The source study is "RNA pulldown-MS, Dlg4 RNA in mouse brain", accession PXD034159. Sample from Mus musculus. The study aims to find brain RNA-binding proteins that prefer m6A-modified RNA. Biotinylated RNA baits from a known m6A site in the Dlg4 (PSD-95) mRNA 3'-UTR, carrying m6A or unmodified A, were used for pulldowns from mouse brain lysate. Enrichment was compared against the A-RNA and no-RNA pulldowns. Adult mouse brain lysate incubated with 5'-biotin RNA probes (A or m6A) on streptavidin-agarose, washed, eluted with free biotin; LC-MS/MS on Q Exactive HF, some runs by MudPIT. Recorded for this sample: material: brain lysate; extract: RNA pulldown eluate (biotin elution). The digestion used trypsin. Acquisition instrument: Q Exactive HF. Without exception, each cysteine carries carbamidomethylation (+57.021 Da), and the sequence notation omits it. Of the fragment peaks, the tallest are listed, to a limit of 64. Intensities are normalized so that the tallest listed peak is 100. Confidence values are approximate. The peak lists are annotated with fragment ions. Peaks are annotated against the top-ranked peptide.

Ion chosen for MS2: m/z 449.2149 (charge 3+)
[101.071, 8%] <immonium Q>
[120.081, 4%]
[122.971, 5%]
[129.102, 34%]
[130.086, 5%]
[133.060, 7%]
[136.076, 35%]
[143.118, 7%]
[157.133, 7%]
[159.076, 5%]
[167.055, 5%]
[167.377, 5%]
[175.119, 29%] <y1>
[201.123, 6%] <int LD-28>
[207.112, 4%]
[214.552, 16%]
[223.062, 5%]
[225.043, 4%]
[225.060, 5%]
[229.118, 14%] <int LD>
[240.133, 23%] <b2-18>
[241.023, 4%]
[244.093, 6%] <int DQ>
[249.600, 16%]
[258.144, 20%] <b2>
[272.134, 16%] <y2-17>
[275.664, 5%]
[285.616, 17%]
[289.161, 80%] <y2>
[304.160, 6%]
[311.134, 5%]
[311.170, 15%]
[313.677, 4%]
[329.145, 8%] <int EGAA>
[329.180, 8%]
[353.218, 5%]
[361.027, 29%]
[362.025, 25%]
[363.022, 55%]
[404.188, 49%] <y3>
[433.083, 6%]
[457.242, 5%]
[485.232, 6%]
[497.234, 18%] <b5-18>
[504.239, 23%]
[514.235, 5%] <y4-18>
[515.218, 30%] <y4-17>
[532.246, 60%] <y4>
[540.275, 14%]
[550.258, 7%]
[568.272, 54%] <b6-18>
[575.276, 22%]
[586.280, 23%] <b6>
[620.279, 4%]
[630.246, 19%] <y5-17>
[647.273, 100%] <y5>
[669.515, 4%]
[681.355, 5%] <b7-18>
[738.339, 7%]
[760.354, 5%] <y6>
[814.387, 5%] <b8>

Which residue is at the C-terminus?
R = arginine.

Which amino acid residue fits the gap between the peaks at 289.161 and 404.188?
Gap 115.027: aspartate (D), residue mass 115.027.

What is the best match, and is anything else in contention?
1) EKEGAALDQDNR (very high)

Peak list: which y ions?
y1, y2, y3, y4, y5 and y6.

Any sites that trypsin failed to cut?
1, C-terminal to K2.

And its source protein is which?
Microtubule-associated protein 1A (Map1a, Q9QYR6), residues 1531 to 1542.